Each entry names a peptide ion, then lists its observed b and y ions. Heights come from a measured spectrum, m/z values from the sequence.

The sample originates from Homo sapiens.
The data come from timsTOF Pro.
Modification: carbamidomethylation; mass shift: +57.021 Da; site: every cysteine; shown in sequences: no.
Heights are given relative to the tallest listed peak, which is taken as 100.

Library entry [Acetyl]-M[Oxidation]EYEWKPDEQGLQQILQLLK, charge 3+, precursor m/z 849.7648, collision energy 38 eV
319.096: 92 [b2]
373.281: 100 [y3]
482.159: 41 [b3]
492.316: 52 [y8(2+)]
501.340: 41 [y4]
611.202: 87 [b4]
614.424: 41 [y5]
726.293: 76 [b11(2+)]
727.508: 35 [y6]
855.566: 40 [y7]
876.007: 95 [y15(2+)]
910.893: 98 [b14(2+)]
969.046: 27 [y16(2+)]
983.625: 57 [y8]
1023.977: 72 [b16(2+)]
1033.568: 57 [y17(2+)]
1096.709: 33 [y9]
1115.099: 59 [y18(2+)]
1144.549: 63 [b18(2+)]
1153.730: 24 [y10]
1179.621: 80 [y19(2+)]
1266.498: 50 [b9]
1394.557: 8 [b10]
1410.832: 72 [y12]
1451.578: 40 [b11]

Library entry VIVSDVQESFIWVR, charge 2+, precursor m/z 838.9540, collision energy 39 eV
213.160: 86 [b2]
399.260: 59 [b4]
460.267: 100 [y3]
514.287: 53 [b5]
613.356: 90 [b6]
720.419: 40 [y5]
807.451: 41 [y6]
870.457: 97 [b8]
936.494: 59 [y7]
957.489: 9 [b9]
1064.552: 45 [y8]
1163.621: 41 [y9]
1217.641: 34 [b11]
1278.648: 61 [y10]
1365.680: 35 [y11]
1464.748: 25 [y12]

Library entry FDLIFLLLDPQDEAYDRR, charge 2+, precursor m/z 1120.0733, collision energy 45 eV
636.339: 19 [b5]
809.390: 100 [y6]
862.507: 72 [b7]
1090.618: 86 [b9]
1149.528: 53 [y9]

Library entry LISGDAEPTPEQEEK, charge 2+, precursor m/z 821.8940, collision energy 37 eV
227.175: 76 [b2]
405.198: 22 [y3]
557.293: 100 [b6]
686.336: 52 [b7]
759.352: 67 [y6]
860.400: 71 [y7]
884.436: 58 [b9]
957.452: 91 [y8]
1086.495: 28 [y9]
1416.613: 48 [y13]

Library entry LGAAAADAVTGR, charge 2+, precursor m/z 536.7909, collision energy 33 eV
242.150: 97 [b3]
313.187: 50 [b4]
333.188: 57 [y3]
384.224: 52 [b5]
432.257: 46 [y4]
503.294: 85 [y5]
570.288: 47 [b7]
618.321: 55 [y6]
689.358: 100 [y7]
760.395: 48 [y8]
831.432: 61 [y9]
902.469: 58 [y10]
959.490: 7 [y11]

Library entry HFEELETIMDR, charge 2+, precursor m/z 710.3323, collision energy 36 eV
285.135: 46 [b2]
543.220: 46 [b4]
635.318: 59 [y5]
656.304: 53 [b5]
764.361: 46 [y6]
785.346: 100 [b6]
877.445: 49 [y7]
1006.487: 47 [y8]
1135.530: 78 [y9]
1282.598: 18 [y10]